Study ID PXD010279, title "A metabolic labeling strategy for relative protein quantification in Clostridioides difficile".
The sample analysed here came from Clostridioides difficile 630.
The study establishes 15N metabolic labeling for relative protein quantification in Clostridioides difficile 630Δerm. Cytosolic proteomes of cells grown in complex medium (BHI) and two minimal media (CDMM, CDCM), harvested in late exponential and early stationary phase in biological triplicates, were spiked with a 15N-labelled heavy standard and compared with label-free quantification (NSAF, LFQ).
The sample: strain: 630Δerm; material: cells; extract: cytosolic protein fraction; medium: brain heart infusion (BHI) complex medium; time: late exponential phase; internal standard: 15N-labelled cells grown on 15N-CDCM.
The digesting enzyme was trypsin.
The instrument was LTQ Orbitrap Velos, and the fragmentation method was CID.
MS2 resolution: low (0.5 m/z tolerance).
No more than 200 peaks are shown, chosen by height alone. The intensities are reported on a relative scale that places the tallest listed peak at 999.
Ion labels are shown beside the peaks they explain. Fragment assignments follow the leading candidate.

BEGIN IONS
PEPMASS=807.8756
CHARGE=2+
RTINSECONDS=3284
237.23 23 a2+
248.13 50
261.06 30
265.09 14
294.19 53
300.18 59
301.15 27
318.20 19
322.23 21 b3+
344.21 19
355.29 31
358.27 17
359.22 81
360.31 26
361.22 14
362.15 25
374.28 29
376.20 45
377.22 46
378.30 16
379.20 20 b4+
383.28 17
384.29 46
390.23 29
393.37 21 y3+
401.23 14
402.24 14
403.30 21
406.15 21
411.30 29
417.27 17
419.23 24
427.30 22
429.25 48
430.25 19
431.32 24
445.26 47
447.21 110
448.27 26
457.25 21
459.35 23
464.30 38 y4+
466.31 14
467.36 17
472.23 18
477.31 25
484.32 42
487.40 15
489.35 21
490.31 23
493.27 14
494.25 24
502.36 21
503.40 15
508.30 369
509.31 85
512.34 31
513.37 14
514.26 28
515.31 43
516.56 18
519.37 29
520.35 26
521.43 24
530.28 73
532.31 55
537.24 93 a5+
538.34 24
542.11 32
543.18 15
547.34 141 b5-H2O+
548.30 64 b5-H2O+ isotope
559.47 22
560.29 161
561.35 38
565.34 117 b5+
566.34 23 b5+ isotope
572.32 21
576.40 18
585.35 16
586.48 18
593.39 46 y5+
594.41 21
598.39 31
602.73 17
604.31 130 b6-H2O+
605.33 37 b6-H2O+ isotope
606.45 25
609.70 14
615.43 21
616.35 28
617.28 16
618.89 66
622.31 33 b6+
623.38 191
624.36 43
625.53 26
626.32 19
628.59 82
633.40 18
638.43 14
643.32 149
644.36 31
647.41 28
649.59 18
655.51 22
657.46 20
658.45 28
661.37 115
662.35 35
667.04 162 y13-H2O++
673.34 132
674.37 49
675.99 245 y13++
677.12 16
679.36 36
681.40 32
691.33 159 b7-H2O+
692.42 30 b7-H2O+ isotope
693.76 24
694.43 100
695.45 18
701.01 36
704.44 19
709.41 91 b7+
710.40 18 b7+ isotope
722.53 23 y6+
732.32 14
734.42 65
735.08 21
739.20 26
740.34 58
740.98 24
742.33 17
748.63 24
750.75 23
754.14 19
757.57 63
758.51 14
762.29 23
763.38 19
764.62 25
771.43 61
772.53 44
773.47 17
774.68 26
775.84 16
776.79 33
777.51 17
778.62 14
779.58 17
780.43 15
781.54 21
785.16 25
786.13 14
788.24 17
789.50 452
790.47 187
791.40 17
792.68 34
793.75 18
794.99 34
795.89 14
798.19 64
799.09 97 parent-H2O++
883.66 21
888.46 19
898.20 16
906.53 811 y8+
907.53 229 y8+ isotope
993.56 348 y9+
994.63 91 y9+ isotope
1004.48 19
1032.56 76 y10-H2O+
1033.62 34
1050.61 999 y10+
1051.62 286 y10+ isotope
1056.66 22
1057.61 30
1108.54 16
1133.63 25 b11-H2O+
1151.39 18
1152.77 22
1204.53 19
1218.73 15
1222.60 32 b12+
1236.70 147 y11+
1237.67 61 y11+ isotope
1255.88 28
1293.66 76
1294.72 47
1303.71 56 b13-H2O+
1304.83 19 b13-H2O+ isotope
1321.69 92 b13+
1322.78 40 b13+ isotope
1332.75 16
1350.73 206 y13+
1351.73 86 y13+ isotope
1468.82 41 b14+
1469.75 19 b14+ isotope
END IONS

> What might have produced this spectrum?
TYGGWGSPSEEAVFK [99%]

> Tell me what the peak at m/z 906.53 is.
Ion: y8+. m/z: 906.53. Corresponds to the last 8 residues (PSEEAVFK), charge 1+.

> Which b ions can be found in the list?
b3, b4, b5, b6, b7, b12, b13 and b14.

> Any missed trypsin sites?
None present.

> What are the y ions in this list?
y3, y4, y5, y6, y8, y9, y10, y11 and y13.